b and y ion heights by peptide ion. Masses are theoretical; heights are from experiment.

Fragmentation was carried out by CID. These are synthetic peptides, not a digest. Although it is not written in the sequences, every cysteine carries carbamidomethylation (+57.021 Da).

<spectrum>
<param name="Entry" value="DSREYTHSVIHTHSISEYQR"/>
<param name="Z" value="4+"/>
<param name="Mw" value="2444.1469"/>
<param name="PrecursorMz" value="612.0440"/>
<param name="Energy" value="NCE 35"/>
<mz>303.178 359.167 374.184 442.546 445.194 457.565 466.241 476.229 488.710 490.588 510.249 519.599 521.915 538.244 560.773 565.285 588.620 594.786 595.283 598.968 617.631 629.302 653.322 660.645 663.315 682.315 685.844 696.336 713.839 715.000 735.378 748.370 752.321 757.686 777.381 778.894 782.369 795.400 825.885 847.424 882.432 889.380 990.464 1019.490 1075.480 1120.538 1188.564</mz>
<intensity>2 2 4 4 35 6 31 12 48 2 35 8 25 13 15 10 10 19 21 60 6 8 12 8 19 100 17 12 10 31 31 4 29 6 2 92 6 46 2 10 69 6 2 8 4 4 6</intensity>
<ann>"y2" "b3" "y9^3" "b11^3" "b7^2" "y11^3" "y3" "b12^3" "b8^2" "y12^3" "y8^2" "y13^3" "b13^3" "b9^2" "y9^2" "y14^3" "b15^3" "b10^2" "y4" "y15^3" "b16^3" "y10^2" "y16^3" "b17^3" "b11^2" "y5" "y11^2" "y17^3" "b12^2" "b18^3" "y12^2" "y18^3" "b6" "b19^3" "y19^3" "y13^2" "b13^2" "y6" "b14^2" "y14^2" "y7" "b7" "b17^2" "y8" "b9" "y9" "b10"</ann>
</spectrum>

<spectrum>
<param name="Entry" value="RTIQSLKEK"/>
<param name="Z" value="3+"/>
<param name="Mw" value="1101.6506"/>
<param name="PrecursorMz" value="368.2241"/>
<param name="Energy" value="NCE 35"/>
<mz>129.582 147.113 250.153 258.156 276.155 302.687 371.240 404.250 414.259 423.258 478.780 499.299 517.334 586.331 604.366</mz>
<intensity>100 33 11 22 22 11 11 22 56 44 78 11 22 11 33</intensity>
<ann>"b2^2" "y1" "b4^2" "b2" "y2" "y5^2" "b3" "y3" "b7^2" "y7^2" "b8^2" "b4" "y4" "b5" "y5"</ann>
</spectrum>

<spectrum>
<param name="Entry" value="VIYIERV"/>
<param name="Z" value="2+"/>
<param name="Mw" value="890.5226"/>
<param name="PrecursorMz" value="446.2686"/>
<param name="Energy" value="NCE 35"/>
<mz>213.160 274.187 340.192 376.223 387.729 396.734 403.230 489.307 516.314 679.377 774.451 792.461</mz>
<intensity>33 2 9 9 11 2 10 4 15 100 5 2</intensity>
<ann>"b2" "y2" "y5^2" "b3" "b6^2" "y6^2" "y3" "b4" "y4" "y5" "b6" "y6"</ann>
</spectrum>

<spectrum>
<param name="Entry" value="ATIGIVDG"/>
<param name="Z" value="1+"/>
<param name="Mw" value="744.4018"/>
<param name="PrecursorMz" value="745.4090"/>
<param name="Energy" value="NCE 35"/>
<mz>290.135 343.198 403.219 456.282 460.240 555.350 573.324 670.377</mz>
<intensity>3 15 3 77 12 85 38 100</intensity>
<ann>"y3" "b4" "y4" "b5" "y5" "b6" "y6" "b7"</ann>
</spectrum>

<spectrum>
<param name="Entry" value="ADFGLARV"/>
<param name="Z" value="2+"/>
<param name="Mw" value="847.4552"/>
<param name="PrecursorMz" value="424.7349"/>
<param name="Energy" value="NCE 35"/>
<mz>187.071 274.187 331.703 334.140 345.224 366.195 389.216 391.161 458.309 504.245 515.330 575.282 662.398 731.383 777.425</mz>
<intensity>21 16 100 24 99 31 4 14 38 45 68 8 55 23 3</intensity>
<ann>"b2" "y2" "y6^2" "b3" "y3" "b7^2" "y7^2" "b4" "y4" "b5" "y5" "b6" "y6" "b7" "y7"</ann>
</spectrum>

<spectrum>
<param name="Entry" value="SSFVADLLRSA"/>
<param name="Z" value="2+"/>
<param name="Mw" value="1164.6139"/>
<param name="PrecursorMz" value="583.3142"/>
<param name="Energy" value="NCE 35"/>
<mz>177.087 322.140 333.188 421.208 422.748 446.272 492.245 495.274 496.282 538.790 559.356 607.272 674.383 720.356 745.420 833.440 844.489 989.541 991.557</mz>
<intensity>9 9 40 16 3 26 11 100 20 47 9 4 28 15 45 29 14 63 6</intensity>
<ann>"y2" "b3" "y3" "b4" "y8^2" "y4" "b5" "b9^2" "y9^2" "b10^2" "y5" "b6" "y6" "b7" "y7" "b8" "y8" "b9" "y9"</ann>
</spectrum>

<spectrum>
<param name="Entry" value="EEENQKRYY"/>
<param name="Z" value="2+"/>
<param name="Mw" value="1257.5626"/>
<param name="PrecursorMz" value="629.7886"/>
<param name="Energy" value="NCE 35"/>
<mz>259.092 345.145 379.669 388.135 436.225 457.720 501.246 502.178 539.252 565.267 757.399 758.332 871.442 914.433 1000.485</mz>
<intensity>2 17 2 2 18 6 100 13 37 35 13 5 16 12 8</intensity>
<ann>"b2" "y2" "b6^2" "b3" "y6^2" "b7^2" "y3" "b4" "b8^2" "y8^2" "y5" "b6" "y6" "b7" "y7"</ann>
</spectrum>

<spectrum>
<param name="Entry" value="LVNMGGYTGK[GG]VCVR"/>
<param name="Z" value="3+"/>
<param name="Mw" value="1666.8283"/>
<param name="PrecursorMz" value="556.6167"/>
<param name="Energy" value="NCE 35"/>
<mz>213.160 327.203 416.727 434.218 458.243 467.250 515.265 533.286 548.782 577.293 605.803 671.324 728.345 735.349 777.879 832.446</mz>
<intensity>11 6 3 5 2 3 1 6 2 5 29 10 100 2 5 1</intensity>
<ann>"b2" "b3" "y6^2" "y3" "b4" "y7^2" "b5" "y4" "y8^2" "y9^2" "y10^2" "y11^2" "y12^2" "b7" "y13^2" "y6"</ann>
</spectrum>

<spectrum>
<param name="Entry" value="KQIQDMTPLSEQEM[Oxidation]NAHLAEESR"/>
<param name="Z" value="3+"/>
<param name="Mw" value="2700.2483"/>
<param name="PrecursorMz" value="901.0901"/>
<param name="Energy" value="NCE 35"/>
<mz>262.151 352.682 370.245 372.689 391.194 421.212 423.213 456.730 471.739 498.303 513.752 520.236 571.797 587.269 591.273 613.330 636.319 651.791 700.348 704.357 744.371 764.869 780.341 823.857 841.416 845.419 880.399 912.453 928.926 930.927 942.471 979.450 999.456 1026.496 1044.970 1055.555 1091.517 1102.483 1142.587 1156.038 1166.513 1173.532 1220.560 1223.055 1271.630 1287.084 1302.574 1399.689 1430.633 1528.731</mz>
<intensity>17 8 12 8 17 12 8 4 4 8 12 25 12 8 79 29 8 8 17 62 12 12 12 25 88 79 100 25 83 8 4 54 29 33 54 33 21 62 17 38 42 17 58 50 21 25 12 8 4 12</intensity>
<ann>"y2" "y6^2" "b3" "b6^2" "y3" "y7^2" "b7^2" "y8^2" "b8^2" "b4" "y9^2" "y4" "b10^2" "y10^2" "y5" "b5" "b11^2" "y11^2" "b12^2" "y6" "b6" "b13^2" "y13^2" "y14^2" "y7" "b7" "y15^2" "y8" "y16^2" "b16^2" "b8" "y17^2" "b17^2" "y9" "y18^2" "b9" "b19^2" "y19^2" "b10" "b20^2" "y20^2" "y10" "b21^2" "y21^2" "b11" "y22^2" "y11" "b12" "y12" "b13"</ann>
</spectrum>

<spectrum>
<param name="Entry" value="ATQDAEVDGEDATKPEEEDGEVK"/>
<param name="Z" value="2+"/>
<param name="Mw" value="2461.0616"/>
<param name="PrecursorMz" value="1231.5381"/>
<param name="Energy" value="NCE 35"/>
<mz>432.245 547.272 616.257 666.320 676.315 715.326 805.357 816.865 829.363 830.353 887.374 988.434 1015.919 1016.417 1023.953 1031.453 1044.430 1081.466 1131.444 1159.548 1196.020 1202.481 1260.595 1303.528 1331.633 1431.623 1446.659 1575.702 1632.724 1657.719 1747.750 1786.761 1846.819 1975.861</mz>
<intensity>13 2 3 1 2 5 8 10 3 6 1 5 3 9 33 100 2 2 13 24 2 9 16 3 33 9 25 4 48 6 11 3 14 2</intensity>
<ann>"y4" "y5" "b6" "y12^2" "y6" "b7" "y7" "y15^2" "b16^2" "b8" "b9" "y18^2" "b19^2" "b10" "y19^2" "y9" "b20^2" "y20^2" "b11" "y10" "y22^2" "b12" "y11" "b13" "y12" "b14" "y13" "y14" "y15" "b16" "y16" "b17" "y17" "y18"</ann>
</spectrum>

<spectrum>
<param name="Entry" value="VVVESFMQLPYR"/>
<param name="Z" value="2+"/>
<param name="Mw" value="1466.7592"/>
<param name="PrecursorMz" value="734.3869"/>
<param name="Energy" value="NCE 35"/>
<mz>298.213 338.182 427.255 435.235 514.287 548.319 635.318 661.356 676.378 684.853 792.396 807.418 920.455 954.487 1033.539 1041.519 1130.591 1170.561 1269.630 1293.655</mz>
<intensity>3 2 7 100 8 48 28 11 26 1 11 30 28 15 68 25 2 14 12 3</intensity>
<ann>"b3" "y2" "b4" "y3" "b5" "y4" "y10^2" "b6" "y5" "y11^2" "b7" "y6" "b8" "y7" "b9" "y8" "b10" "y9" "y10" "b11"</ann>
</spectrum>

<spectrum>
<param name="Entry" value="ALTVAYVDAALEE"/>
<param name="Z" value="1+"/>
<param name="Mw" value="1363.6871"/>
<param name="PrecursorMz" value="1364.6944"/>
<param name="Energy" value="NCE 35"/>
<mz>456.282 718.413 746.357 833.440 904.477 909.420 975.515 1088.599 1217.641 1293.657</mz>
<intensity>2 8 6 19 28 8 100 86 91 3</intensity>
<ann>"b5" "b7" "y7" "b8" "b9" "y8" "b10" "b11" "b12" "y12"</ann>
</spectrum>

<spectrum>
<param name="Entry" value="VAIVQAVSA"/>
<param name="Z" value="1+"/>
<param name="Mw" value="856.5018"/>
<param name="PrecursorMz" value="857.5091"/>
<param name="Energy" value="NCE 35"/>
<mz>383.265 475.251 511.324 574.320 582.361 681.429 687.404 768.461</mz>
<intensity>2 3 8 3 34 100 2 37</intensity>
<ann>"b4" "y5" "b5" "y6" "b6" "b7" "y7" "b8"</ann>
</spectrum>